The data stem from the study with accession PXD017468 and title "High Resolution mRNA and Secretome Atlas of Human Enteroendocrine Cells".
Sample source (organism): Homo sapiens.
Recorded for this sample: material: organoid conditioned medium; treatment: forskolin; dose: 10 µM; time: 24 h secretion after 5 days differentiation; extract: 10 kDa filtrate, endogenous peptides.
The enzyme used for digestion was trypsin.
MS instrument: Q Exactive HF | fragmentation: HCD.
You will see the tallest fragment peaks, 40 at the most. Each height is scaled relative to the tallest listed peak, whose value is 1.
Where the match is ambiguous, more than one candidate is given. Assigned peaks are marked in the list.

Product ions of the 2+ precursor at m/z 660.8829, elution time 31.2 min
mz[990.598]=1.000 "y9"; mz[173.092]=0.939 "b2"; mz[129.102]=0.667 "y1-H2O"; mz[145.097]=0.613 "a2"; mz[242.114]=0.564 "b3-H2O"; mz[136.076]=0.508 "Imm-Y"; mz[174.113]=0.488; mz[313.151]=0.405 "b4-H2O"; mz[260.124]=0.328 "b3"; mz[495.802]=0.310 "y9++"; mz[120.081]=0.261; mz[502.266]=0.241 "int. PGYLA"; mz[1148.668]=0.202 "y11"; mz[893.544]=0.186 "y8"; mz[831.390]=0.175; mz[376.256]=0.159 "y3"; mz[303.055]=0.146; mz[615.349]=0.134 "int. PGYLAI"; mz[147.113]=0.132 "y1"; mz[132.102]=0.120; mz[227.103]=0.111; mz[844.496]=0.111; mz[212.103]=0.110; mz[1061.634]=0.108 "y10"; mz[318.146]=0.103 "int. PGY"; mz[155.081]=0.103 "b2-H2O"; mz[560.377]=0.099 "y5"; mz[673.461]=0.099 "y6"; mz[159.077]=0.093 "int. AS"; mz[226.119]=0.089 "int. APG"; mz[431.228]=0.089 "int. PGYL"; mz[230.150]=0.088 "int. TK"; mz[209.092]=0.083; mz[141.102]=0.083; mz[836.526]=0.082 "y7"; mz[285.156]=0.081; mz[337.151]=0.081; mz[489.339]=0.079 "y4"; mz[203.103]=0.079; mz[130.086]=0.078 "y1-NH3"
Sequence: TASAPGYLAITKK - 99%
Modified residues: none
Elemental formula: C60H101N15O18
Monoisotopic mass: 1319.7449 Da
Precursor error: +4.8 ppm
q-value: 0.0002
Protein's organism: Homo sapiens
Precursor neutral mass: 1319.751 Da
Order not fixed by the main ion series: T1-A2, T11-K12